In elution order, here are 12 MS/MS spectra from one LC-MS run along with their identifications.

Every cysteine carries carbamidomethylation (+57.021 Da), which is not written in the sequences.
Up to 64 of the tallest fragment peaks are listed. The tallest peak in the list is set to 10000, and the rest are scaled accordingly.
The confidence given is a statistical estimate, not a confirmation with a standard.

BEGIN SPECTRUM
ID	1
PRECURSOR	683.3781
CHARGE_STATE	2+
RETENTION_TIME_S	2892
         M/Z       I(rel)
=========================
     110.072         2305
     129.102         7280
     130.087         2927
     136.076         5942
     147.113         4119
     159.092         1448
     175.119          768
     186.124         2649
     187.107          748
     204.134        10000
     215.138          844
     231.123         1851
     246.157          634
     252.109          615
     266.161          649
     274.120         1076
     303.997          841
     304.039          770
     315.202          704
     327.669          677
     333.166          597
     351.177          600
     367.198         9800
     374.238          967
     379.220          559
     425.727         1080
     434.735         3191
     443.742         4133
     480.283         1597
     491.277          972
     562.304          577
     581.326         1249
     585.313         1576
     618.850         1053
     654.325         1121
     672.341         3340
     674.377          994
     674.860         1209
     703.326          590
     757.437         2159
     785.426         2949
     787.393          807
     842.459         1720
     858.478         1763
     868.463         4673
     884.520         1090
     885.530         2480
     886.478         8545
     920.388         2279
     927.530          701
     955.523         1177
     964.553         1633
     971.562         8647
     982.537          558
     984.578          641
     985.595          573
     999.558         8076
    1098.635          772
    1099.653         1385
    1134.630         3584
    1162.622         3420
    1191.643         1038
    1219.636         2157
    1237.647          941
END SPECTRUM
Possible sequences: {"RNVSQSITIYGK": 0.99}
Bond coverage: 7 of 11
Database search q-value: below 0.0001
Species: Helicobacter cinaedi
Residues whose order the peaks leave open: R1-Q5
Fragment assignments:
ion	m/z
y1	147.113
y2	204.134
y3	367.198
y4	480.283
y5	581.326
b5	585.313
b6	672.341
b7	785.426
b8	886.478
b8(2+)	443.742
b9	999.558
b10	1162.622
b11	1219.636
y1-H2O	129.102
y1-NH3	130.087
y2-H2O	186.124
y2-NH3	187.107
y11-H2O	1191.643
b6-H2O(2+)	327.669
b8-H2O	868.463
b8-H2O(2+)	434.735
b9-NH3	982.537
b9-H2O(2+)	491.277
a7	757.437
a8	858.478
a9	971.562
a10	1134.630
parent-H2O(2+)	674.377
parent-NH3(2+)	674.860
int IT	215.138
immonium Y	136.076

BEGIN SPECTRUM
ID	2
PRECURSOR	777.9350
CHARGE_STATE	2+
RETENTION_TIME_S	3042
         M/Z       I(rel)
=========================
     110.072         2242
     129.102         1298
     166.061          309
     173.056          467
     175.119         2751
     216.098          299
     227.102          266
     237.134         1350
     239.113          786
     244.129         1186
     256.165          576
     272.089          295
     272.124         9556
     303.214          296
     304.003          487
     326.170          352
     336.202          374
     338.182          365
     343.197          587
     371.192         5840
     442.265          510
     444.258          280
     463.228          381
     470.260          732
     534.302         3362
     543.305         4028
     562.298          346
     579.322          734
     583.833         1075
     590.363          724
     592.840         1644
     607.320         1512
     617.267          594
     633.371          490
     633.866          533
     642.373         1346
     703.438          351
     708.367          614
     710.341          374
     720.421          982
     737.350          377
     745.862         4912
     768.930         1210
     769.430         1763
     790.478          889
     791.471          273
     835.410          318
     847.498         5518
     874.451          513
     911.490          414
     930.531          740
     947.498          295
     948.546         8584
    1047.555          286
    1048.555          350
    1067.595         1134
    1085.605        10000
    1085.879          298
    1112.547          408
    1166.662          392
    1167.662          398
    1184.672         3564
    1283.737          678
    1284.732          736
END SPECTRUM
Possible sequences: {"DGVVVHTGSISSLKR": 0.99}
Bond coverage: 12 of 14
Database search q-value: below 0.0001
Species: Helicobacter cinaedi
Residues whose order the peaks leave open: S11-L13
Fragment assignments:
ion	m/z
y1	175.119
y2	303.214
y5	590.363
y6	703.438
y7	790.478
y8	847.498
y9	948.546
y10	1085.605
y10(2+)	543.305
y11	1184.672
y11(2+)	592.840
y12	1283.737
y12(2+)	642.373
y14(2+)	720.421
b2	173.056
b3	272.124
b4	371.192
b5	470.260
b6	607.320
b7	708.367
y9-H2O	930.531
y10-H2O	1067.595
y10-H2O(2+)	534.302
y11-H2O	1166.662
y11-H2O(2+)	583.833
y12-H2O(2+)	633.371
y12-NH3(2+)	633.866
b10-H2O	947.498
a3	244.129
a4	343.197
a5	442.265
a6	579.322
parent-H2O(2+)	768.930
int VH	237.134
int HT	239.113
int GVV	256.165
int VVH	336.202
int VHT	338.182
immonium H	110.072
parent-H2O(2+) M+1	769.430
y11-H2O M+1	1167.662
y12 M+1	1284.732

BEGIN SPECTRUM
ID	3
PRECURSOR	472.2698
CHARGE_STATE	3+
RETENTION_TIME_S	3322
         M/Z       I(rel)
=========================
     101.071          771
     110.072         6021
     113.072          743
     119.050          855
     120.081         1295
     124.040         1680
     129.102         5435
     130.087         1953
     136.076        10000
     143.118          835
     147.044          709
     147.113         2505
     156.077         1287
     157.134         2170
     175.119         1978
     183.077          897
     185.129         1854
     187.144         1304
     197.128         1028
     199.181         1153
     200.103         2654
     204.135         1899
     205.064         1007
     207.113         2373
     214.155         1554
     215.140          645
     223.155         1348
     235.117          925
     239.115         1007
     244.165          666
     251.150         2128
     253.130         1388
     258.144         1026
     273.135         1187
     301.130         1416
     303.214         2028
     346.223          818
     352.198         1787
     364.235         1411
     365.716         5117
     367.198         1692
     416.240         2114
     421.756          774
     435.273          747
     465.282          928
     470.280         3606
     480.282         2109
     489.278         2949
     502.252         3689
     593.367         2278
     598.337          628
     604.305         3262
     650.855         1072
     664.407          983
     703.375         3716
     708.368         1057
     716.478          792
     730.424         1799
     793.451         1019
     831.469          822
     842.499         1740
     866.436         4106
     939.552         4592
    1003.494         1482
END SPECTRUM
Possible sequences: {"IALIHYVDGEKR picked at isotope +1": 0.85, "another sequence or form": 0.15}
Bond coverage: 9 of 11
Residues whose order the peaks leave open: G9-E10
Fragment assignments:
ion	m/z
y1	175.119
y2	303.214
y4	489.278
y5	604.305
y6	703.375
y7	866.436
y8	1003.494
y8(2+)	502.252
y11(2+)	650.855
b2	185.129
a2	157.134
int LIH	364.235
int ALIH	435.273
immonium H	110.072
immonium Y	136.076

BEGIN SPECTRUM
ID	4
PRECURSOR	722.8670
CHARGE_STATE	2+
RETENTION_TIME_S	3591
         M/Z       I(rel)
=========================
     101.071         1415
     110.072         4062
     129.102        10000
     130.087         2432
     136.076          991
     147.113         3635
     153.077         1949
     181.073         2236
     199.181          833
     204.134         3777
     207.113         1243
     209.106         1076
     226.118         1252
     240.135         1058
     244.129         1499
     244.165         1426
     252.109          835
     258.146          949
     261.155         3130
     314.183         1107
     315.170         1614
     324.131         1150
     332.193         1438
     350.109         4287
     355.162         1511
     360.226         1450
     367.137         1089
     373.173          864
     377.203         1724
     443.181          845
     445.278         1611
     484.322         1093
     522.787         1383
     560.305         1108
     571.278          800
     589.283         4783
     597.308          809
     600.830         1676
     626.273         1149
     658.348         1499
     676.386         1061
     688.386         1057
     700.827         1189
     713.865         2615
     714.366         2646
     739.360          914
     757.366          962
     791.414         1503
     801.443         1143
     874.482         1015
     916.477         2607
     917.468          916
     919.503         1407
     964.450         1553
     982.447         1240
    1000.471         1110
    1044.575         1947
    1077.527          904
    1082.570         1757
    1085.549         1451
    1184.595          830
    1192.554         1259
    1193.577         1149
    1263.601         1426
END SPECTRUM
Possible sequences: {"AYQYKDTLMVGR": 0.90}
Bond coverage: 4 of 11
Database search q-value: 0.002
Species: Helicobacter cinaedi
Residues whose order the peaks leave open: A1-Q3, T7-R12
Fragment assignments:
ion	m/z
y6	676.386
y7	791.414
y8	919.503
y9	1082.570
y3-NH3	314.183
y10-NH3	1193.577
y10-NH3(2+)	597.308
a2	207.113
parent-H2O(2+)	713.865
parent-NH3(2+)	714.366
immonium Q	101.071
immonium Y	136.076

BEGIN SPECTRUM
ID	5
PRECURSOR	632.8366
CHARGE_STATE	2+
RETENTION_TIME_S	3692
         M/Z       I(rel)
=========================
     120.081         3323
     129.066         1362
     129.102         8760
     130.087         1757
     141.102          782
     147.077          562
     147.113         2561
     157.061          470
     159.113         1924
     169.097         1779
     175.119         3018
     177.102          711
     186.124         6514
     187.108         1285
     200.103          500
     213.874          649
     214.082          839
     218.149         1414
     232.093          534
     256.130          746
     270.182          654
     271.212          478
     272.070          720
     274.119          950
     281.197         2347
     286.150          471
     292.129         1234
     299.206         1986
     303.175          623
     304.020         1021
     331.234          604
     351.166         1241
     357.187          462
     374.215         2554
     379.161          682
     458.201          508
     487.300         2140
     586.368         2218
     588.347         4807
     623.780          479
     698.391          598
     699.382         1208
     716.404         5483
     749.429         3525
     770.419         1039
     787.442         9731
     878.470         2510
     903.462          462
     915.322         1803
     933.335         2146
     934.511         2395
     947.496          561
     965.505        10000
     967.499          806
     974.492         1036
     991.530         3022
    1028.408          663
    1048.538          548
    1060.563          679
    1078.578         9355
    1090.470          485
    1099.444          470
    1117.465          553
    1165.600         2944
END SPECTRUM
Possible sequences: {"VSSGFAQTLAQR": 0.99}
Bond coverage: 11 of 11
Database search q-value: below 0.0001
Residues whose order the peaks leave open: none
Fragment assignments:
ion	m/z
y1	175.119
y2	303.175
y3	374.215
y4	487.300
y5	588.347
y6	716.404
y7	787.442
y8	934.511
y9	991.530
y11	1165.600
b2	187.108
y2-NH3	286.150
y3-NH3	357.187
y6-H2O	698.391
y6-NH3	699.382
y7-NH3	770.419
y10-H2O	1060.563
b2-H2O	169.097
b3-H2O	256.130
a2	159.113
int AQ	200.103
int SSG-H2O	214.082
int SSG	232.093
int SGF-H2O	274.119
int SGF	292.129
int SSGF	379.161
immonium F	120.081
Probable second peptide in the scan: GKISEYGLQLR/2 at m/z 632.36, with b2 186.124, b3 299.206, y5 586.368, y6 749.429, y7 878.470, y8 965.505

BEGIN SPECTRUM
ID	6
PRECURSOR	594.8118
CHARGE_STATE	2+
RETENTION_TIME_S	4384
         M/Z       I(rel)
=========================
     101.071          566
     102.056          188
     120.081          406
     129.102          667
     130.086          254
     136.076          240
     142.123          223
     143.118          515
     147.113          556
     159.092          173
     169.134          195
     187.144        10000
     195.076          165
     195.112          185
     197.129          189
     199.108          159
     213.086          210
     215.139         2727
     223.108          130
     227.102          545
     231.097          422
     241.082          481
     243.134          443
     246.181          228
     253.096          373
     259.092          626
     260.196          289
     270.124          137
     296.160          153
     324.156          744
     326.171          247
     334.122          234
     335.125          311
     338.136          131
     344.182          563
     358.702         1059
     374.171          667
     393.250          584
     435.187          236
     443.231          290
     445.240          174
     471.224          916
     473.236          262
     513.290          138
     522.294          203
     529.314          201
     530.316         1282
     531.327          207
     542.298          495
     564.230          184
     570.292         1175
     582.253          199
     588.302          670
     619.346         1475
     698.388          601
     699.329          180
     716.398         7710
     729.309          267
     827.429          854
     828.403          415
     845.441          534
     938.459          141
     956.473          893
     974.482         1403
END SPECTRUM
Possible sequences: {"TLEEPPEFVK": 0.99}
Bond coverage: 8 of 9
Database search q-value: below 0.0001
Species: Helicobacter cinaedi
Residues whose order the peaks leave open: T1-L2
Fragment assignments:
ion	m/z
y1	147.113
y2	246.181
y3	393.250
y4	522.294
y5	619.346
y6	716.398
y6(2+)	358.702
y7	845.441
y8	974.482
b2	215.139
b3	344.182
y1-H2O	129.102
y1-NH3	130.086
y6-H2O	698.388
y7-H2O	827.429
y8-H2O	956.473
b2-H2O	197.129
b3-H2O	326.171
a2	187.144
int PP	195.112
int EP-CO	199.108
int EP	227.102
int EE-CO	231.097
int EE-H2O	241.082
int LE	243.134
int EE	259.092
int EPP	324.156
int PEF	374.171
int PPEF	471.224
int PEFV	473.236
int PPEFV	570.292
immonium E	102.056
immonium F	120.081

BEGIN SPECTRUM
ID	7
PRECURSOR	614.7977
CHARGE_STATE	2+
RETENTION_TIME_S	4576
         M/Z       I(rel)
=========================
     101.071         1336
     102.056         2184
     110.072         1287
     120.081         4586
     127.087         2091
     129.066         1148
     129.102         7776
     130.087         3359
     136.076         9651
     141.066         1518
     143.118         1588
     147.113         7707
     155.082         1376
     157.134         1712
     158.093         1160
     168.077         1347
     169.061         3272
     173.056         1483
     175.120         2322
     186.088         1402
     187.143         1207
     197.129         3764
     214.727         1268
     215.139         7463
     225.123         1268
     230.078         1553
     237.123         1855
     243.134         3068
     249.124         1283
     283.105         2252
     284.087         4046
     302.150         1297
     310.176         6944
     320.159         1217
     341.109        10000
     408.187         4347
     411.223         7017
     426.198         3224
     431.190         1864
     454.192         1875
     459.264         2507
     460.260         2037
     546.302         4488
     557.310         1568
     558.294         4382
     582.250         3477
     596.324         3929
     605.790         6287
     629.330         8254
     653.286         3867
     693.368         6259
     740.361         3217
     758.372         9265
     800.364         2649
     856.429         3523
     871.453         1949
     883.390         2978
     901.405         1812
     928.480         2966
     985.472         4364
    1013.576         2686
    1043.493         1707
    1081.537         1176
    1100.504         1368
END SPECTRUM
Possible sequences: {"QGDGLEAFTYK": 0.99}
Bond coverage: 9 of 10
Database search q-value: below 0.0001
Species: Helicobacter cinaedi
Residues whose order the peaks leave open: Q1-G2
Fragment assignments:
ion	m/z
y1	147.113
y2	310.176
y3	411.223
y4	558.294
y5	629.330
y6	758.372
y7	871.453
y8	928.480
y9	1043.493
b2	186.088
y1-H2O	129.102
y1-NH3	130.087
y6-H2O	740.361
b2-H2O	168.077
b2-NH3	169.061
b3-H2O	283.105
b3-NH3	284.087
b4-NH3	341.109
b5-NH3	454.192
b6-H2O	582.250
b7-H2O	653.286
b8-H2O	800.364
b9-H2O	901.405
a1	101.071
a2	158.093
parent-H2O(2+)	605.790
int GD	173.056
int LE-CO	215.139
int LE-H2O	225.123
int GDG	230.078
int LE	243.134
int FT	249.124
int AFT-H2O	302.150
int AFT	320.159
immonium E	102.056
immonium F	120.081
immonium Y	136.076

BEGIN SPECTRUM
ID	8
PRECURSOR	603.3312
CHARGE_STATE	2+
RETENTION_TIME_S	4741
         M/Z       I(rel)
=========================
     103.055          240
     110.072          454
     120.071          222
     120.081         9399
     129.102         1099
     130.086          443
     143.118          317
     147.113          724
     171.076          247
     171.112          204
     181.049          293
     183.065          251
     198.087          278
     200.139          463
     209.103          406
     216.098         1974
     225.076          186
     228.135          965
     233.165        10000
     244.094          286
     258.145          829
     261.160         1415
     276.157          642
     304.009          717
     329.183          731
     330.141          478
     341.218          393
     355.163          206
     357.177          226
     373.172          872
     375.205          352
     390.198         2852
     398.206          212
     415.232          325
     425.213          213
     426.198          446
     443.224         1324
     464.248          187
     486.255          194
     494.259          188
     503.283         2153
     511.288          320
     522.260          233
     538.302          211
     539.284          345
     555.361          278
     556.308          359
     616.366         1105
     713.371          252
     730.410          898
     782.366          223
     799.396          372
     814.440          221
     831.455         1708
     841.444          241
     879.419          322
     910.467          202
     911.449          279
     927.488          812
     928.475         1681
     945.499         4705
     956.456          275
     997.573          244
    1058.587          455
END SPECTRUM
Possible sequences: {"FINTNLLNEK": 0.99}
Bond coverage: 9 of 9
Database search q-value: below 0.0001
Species: Helicobacter cinaedi
Residues whose order the peaks leave open: none
Fragment assignments:
ion	m/z
y1	147.113
y2	276.157
y3	390.198
y4	503.283
y5	616.366
y6	730.410
y7	831.455
y8	945.499
y9	1058.587
b2	261.160
b3	375.205
y1-H2O	129.102
y1-NH3	130.086
y2-H2O	258.145
y3-NH3	373.172
y4-NH3	486.255
y7-NH3	814.440
y8-H2O	927.488
y8-NH3	928.475
y8-H2O(2+)	464.248
a2	233.165
int NT-H2O	198.087
int IN-CO	200.139
int NT	216.098
int IN	228.135
int NE	244.094
int INT	329.183
int NTN	330.141
int NLL	341.218
int LNE	357.177
int INTN	443.224
immonium F	120.081

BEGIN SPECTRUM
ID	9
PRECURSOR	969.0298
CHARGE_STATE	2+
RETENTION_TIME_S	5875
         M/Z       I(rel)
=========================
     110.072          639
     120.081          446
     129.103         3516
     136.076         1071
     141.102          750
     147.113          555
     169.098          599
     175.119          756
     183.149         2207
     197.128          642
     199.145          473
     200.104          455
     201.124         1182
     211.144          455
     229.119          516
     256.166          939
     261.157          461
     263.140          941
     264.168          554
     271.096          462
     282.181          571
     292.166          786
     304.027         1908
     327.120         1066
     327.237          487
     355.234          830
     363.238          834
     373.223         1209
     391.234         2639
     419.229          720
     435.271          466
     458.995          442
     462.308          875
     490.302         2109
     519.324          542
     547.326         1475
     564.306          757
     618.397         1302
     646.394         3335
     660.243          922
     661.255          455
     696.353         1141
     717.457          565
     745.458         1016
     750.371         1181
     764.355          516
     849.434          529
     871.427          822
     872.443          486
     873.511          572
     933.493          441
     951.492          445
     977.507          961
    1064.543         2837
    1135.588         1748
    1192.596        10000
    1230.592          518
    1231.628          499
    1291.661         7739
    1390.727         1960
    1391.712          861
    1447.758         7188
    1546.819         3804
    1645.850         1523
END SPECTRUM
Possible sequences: {"KYVVGVVGASGAVGEEIFR": 0.99}
Bond coverage: 14 of 18
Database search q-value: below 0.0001
Species: Helicobacter cinaedi
Residues whose order the peaks leave open: K1-Y2, G11-A12, G14-E15, I17-F18
Fragment assignments:
ion	m/z
y1	175.119
y3	435.271
y4	564.306
y6	750.371
y7	849.434
y9	977.507
y10	1064.543
y11	1135.588
y12	1192.596
y13	1291.661
y14	1390.727
y15	1447.758
y16	1546.819
b2	292.166
b3	391.234
b4	490.302
b5	547.326
b6	646.394
b7	745.458
b9	873.511
b3-H2O	373.223
a2	264.168
a3	363.238
a4	462.308
a6	618.397
int VV	199.145
int VVG	256.166
int YV	263.140
int VVGV	355.234
int YVVG	419.229
immonium F	120.081
immonium Y	136.076

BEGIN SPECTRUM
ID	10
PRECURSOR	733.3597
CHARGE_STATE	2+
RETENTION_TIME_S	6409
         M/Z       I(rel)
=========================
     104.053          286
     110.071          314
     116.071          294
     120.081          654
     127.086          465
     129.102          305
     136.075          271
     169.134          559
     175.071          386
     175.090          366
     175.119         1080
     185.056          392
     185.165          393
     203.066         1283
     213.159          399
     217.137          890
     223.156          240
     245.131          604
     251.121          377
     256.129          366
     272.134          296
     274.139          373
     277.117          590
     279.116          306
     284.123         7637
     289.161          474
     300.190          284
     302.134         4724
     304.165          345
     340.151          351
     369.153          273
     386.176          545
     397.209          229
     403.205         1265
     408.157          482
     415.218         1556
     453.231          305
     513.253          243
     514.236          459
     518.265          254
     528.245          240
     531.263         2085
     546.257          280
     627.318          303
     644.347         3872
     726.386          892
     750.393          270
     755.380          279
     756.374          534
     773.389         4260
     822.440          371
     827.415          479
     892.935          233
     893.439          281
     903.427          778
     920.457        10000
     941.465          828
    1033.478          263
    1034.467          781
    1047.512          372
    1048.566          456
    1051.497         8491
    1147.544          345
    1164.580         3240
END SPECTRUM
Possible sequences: {"DSVLMFELQNNR": 0.99}
Bond coverage: 10 of 11
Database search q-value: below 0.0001
Species: Helicobacter cinaedi
Residues whose order the peaks leave open: D1-S2
Fragment assignments:
ion	m/z
y1	175.119
y2	289.161
y3	403.205
y4	531.263
y5	644.347
y6	773.389
y7	920.457
y8	1051.497
y9	1164.580
b2	203.066
b3	302.134
b4	415.218
b5	546.257
y2-NH3	272.134
y3-NH3	386.176
y4-H2O	513.253
y4-NH3	514.236
y5-NH3	627.318
y6-H2O	755.380
y7-NH3	903.427
y8-H2O	1033.478
y8-NH3	1034.467
b2-H2O	185.056
b3-H2O	284.123
b4-H2O	397.209
b5-H2O	528.245
a2	175.071
a3	274.139
a5	518.265
int VL-CO	185.165
int VL	213.159
int LM-CO	217.137
int LM	245.131
int MF-CO	251.121
int FE	277.117
int MF	279.116
int SVL	300.190
int MFE	408.157
immonium M	104.053
immonium F	120.081

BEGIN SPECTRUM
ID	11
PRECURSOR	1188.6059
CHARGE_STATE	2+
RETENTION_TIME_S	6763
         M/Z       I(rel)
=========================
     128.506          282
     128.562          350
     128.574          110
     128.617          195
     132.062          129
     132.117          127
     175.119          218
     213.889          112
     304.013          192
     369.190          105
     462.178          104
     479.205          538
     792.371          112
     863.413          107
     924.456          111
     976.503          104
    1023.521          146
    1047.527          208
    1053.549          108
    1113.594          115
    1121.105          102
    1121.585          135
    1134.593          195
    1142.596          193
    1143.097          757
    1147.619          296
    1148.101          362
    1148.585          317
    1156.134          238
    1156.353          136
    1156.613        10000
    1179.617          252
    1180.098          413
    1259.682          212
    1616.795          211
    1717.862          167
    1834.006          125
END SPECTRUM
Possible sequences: {"M[Oxidation]RELITGGNELVALAAIESGCR": 0.90}
Bond coverage: 8 of 21
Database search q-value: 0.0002
Species: Helicobacter cinaedi
Residues whose order the peaks leave open: M1-I5, G7-E10, L11-V12, A13-L14, A16-E18, S19-C21
Fragment assignments:
ion	m/z
y1	175.119
y4	479.205
y7	792.371
y8	863.413
y10	1047.527
y12	1259.682
y16	1616.795
y17	1717.862
y4-NH3	462.178
b3-CH4SO	369.190
b18-CH4SO	1834.006
parent-CH4SO(2+)	1156.613
parent-NH3(2+)	1180.098

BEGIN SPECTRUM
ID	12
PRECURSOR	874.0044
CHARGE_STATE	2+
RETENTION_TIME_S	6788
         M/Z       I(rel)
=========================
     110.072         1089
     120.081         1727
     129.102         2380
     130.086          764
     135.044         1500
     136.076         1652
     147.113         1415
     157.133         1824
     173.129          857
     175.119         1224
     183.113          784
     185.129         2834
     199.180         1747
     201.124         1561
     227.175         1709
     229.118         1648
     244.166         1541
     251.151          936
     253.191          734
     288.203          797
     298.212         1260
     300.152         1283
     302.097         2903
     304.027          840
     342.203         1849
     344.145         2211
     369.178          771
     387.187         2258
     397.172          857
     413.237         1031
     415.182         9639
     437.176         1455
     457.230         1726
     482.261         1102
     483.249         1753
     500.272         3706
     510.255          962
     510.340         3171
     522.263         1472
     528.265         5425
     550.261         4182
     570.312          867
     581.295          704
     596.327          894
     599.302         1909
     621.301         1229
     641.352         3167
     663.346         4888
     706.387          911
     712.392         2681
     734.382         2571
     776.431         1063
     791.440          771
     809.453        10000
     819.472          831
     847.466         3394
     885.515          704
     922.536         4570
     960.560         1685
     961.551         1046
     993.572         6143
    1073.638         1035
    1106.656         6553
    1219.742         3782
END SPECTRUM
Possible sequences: {"IADDIILALPSDHLIK": 0.99}
Bond coverage: 11 of 15
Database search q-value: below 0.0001
Residues whose order the peaks leave open: I1-A2, S11-D12, H13-I15
Fragment assignments:
ion	m/z
y1	147.113
y4	510.340
y6	712.392
y7	809.453
y8	922.536
y9	993.572
y10	1106.656
y11	1219.742
b2	185.129
b3	300.152
b4	415.182
b5	528.265
b6	641.352
y1-H2O	129.102
y1-NH3	130.086
y7-H2O	791.440
b4-H2O	397.172
b5-H2O	510.255
a2	157.133
a4	387.187
a5	500.272
int II-CO	199.180
int DI-CO	201.124
int II	227.175
int DI	229.118
int HL	251.151
int ILA	298.212
int ADD	302.097
int DII	342.203
int DDI	344.145
int PSDH	437.176
int DDII	457.230
int PSDHL	550.261
int PSDHLI	663.346
immonium H	110.072

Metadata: Origin (species): Helicobacter cinaedi CCUG 18818 = ATCC BAA-847. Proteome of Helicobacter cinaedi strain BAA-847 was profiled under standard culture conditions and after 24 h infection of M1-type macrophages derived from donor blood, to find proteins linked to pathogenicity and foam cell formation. The sample: strain: ATCC BAA-847. The digesting enzyme was trypsin. Tandem mass spectra were obtained on Q Exactive HF.